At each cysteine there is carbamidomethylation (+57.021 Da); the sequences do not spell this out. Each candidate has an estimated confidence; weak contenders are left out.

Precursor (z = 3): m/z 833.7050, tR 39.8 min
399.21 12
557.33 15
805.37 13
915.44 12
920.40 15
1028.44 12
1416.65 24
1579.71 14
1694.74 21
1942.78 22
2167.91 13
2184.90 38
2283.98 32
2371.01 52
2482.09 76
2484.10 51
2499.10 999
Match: KSVEINEDEKDEYDCFVSHR (prob. 99%)
Intensity explained: 90%
Cleavages seen: 10 of 19
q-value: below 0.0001
Observed mass: 2498.093 Da
Peak identities:
2499.10  p
2371.01  y19
2184.90  y17
2283.98  y18
1416.65  b12
1942.78  y15
1694.74  b14
557.33  b5
920.40  y7
1579.71  b13
805.37  y6
915.44  b8
399.21  y3
1028.44  y16++

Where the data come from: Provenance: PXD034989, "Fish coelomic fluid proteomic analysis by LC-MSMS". Digested with trypsin. Instrument for these spectra: timsTOF Pro.